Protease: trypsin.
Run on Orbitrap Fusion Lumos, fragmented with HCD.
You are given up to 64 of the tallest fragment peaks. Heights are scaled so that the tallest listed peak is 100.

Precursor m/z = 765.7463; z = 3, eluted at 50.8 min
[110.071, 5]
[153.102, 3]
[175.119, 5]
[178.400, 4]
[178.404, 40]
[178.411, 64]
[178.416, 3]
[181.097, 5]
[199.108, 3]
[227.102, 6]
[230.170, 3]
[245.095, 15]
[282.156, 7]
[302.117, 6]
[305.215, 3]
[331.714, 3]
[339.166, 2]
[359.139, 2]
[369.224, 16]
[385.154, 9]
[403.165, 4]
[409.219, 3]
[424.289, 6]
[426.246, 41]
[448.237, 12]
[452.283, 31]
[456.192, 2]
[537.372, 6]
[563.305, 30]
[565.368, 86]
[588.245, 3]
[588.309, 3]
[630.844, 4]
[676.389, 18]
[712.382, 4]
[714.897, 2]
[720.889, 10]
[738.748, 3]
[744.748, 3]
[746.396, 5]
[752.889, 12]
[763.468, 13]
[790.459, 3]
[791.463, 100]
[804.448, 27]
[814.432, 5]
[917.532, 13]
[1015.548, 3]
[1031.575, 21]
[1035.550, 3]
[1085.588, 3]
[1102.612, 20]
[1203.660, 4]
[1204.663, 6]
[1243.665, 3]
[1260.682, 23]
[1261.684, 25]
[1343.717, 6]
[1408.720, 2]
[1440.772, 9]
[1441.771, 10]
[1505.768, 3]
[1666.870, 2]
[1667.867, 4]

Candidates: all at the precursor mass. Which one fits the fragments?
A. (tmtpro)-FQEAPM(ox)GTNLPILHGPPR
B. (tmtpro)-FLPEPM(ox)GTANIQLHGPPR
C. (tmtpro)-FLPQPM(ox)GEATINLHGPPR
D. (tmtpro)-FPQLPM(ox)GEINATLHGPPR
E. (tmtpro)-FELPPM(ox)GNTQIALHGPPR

(B)

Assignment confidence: 95%
Peak identities:
immonium H	110.07
y1	175.12
int. PE-CO	199.11
int. PE	227.10
int. PM(ox)	245.10
y5^2+	282.16
int. PM(ox)G	302.12
cleaved tag	305.22
y3	369.22
int. PM(ox)GT	403.17
y4-NH3	409.22
a1	424.29
y4	426.25
b1	452.28
a2	537.37
y5	563.31
b2	565.37
int. PM(ox)GTAN	588.25
y12^2+	630.84
y6	676.39
y14-CH4SO^2+	720.89
y14^2+	752.89
a4	763.47
b4	791.46
y7	804.45
y8	917.53
y9	1031.58
b6	1035.55
y10-NH3	1085.59
y10	1102.61
y11	1203.66
y11 iso1	1204.66
y12-NH3	1243.67
y12	1260.68
y12 iso1	1261.68
y13-CH4SO	1343.72
y14-CH4SO	1440.77
y14-CH4SO iso1	1441.77
y16-CH4SO	1666.87
y16-CH4SO iso1	1667.87